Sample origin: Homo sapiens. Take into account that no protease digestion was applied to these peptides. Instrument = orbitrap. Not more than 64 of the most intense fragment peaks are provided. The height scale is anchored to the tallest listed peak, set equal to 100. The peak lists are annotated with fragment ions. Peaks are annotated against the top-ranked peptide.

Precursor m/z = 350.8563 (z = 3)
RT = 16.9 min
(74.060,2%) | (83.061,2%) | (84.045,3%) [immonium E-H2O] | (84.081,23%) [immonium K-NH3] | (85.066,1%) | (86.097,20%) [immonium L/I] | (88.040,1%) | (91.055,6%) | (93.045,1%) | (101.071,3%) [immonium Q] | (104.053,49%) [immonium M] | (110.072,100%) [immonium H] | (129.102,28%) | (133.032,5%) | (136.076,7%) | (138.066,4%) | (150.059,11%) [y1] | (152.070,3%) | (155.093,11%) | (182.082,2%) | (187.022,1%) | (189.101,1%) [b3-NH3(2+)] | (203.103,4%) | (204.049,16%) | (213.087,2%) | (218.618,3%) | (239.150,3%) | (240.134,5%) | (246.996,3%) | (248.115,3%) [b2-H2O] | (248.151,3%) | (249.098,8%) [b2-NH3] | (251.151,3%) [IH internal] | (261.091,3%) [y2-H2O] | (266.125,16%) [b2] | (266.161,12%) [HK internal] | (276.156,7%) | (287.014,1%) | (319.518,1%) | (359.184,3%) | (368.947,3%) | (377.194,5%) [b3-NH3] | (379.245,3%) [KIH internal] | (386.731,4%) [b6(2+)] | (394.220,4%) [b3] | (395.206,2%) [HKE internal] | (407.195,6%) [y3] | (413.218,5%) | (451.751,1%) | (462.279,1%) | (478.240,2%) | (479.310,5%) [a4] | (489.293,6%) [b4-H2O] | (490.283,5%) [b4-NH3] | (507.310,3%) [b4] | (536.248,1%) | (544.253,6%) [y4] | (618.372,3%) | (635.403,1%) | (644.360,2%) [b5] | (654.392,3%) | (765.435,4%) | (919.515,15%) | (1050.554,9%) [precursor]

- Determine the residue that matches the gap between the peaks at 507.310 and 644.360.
  The observed gap, 137.050, agrees with the residue mass of histidine (H), 137.059.

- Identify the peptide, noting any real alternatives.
  1. HQKIHKEM	0.99

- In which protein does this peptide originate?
  Zinc finger protein 655 (ZNF655, Q8N720), residues 321 to 328.

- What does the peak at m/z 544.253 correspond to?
  m/z 544.253 = y4; the last 4 residues (HKEM), charge 1+.

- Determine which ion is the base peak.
  m/z 110.072 is labelled immonium H, which refers to the immonium ion of histidine.

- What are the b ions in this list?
  b2, b3, b4, b5 and b6.